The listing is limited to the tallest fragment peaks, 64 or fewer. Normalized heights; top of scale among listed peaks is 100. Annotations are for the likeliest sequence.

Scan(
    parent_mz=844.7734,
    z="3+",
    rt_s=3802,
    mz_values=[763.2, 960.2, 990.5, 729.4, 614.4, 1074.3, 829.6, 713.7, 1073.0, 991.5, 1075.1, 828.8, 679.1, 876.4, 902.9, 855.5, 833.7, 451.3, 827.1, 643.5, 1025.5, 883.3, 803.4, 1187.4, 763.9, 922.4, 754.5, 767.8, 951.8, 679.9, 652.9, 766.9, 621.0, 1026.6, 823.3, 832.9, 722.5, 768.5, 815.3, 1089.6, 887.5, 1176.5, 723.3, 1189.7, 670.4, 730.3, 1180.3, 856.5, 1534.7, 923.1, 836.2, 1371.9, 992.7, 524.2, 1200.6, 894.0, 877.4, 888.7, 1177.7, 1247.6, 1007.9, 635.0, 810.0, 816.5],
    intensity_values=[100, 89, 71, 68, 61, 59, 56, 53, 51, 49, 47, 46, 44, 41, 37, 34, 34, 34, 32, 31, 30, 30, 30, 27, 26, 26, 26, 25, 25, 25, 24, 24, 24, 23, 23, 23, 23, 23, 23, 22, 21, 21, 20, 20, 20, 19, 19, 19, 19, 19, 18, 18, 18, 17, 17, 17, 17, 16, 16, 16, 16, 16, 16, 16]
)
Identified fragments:
451.3  y1
614.4  y2
729.4  y3
876.4  y4
990.5  y5
1089.6  y6
1176.5  y7
1247.6  y8
883.3  y13++
768.5  b4
855.5  b5
643.5  b9++
679.1  b10++
722.5  b11++
828.8  b13++
902.9  b14++
960.2  b15++
730.3  y3 isotope
856.5  b5 isotope
877.4  y4 isotope
991.5  y5 isotope
1177.7  y7 isotope
Plausible peptides:
1) [+304.2071]-VLNHSPMSDASVNFDYK[+304.2071], probability 99%
PTMs: a TMTpro tag on the N-terminus and a TMTpro tag on K17
Chemical formula: C100[13C]14H176N24[15N]4O34S
Calculated monoisotopic mass: 2531.2976 Da
Protein: Chromodomain-helicase-DNA-binding protein 6 (CHD6, Q8TD26)
Position in protein: 17-33
Measured neutral mass: 2531.298 Da
Residues the ladder does not order: V1-H4, P6-D9

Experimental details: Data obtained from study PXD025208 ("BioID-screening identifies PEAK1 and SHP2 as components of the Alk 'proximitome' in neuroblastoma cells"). Organism(s): Homo sapiens. Sample conditions: strain: neuroblastoma cell line expressing inducible ALK-BirA*; material: cells; extract: streptavidin pull-down of biotinylated proteins. Proteins were proteolysed with trypsin. Fragmentation by CID; spectra measured on Orbitrap Fusion Lumos. Fragment tolerance: 0.5 m/z.